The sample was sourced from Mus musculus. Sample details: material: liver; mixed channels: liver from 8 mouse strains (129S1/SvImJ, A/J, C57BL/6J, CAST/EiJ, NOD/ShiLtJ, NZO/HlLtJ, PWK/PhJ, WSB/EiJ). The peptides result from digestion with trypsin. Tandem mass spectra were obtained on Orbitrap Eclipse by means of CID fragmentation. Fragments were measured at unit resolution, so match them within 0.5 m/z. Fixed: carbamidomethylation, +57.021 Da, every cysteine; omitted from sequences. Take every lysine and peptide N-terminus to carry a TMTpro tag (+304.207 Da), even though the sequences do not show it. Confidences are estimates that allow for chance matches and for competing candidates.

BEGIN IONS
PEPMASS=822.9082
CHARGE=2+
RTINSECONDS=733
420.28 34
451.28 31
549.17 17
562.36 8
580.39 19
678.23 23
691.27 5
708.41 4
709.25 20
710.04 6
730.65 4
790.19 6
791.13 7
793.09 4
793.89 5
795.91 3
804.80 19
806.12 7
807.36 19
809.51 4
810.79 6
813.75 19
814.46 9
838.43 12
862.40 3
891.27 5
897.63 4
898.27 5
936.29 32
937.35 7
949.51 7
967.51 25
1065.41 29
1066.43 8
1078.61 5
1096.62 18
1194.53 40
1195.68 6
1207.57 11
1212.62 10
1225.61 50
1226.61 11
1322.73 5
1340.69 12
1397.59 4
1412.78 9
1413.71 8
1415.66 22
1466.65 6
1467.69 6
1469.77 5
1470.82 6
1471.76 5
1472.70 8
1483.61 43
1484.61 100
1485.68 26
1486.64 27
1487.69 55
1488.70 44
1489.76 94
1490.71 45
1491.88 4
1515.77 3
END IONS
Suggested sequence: DEEEEEEK
Probability: 99%
Could also be: nothing close
Chemical formula: C56[13C]14H111N11[15N]4O29
Matched intensity: 41%
Cleavages seen: 7 of 7
Observed mass: 1643.802 Da
Order not shown by the fragments: none
Assignments: 451.28 [y1]; 580.39 [y2]; 709.25 [y3]; 838.43 [y4]; 967.51 [y5]; 1096.62 [y6]; 1225.61 [y7]; 420.28 [b1]; 678.23 [b3]; 807.36 [b4]; 936.29 [b5]; 1065.41 [b6]; 1194.53 [b7]; 562.36 [y2-H2O]; 949.51 [y5-H2O]; 1078.61 [y6-H2O]; 1207.57 [y7-H2O]; 549.17 [b2 or y6++]; 813.75 [parent-H2O++]; 937.35 [b5 isotope]; 1066.43 [b6 isotope]; 1195.68 [b7 isotope]; 1226.61 [y7 isotope]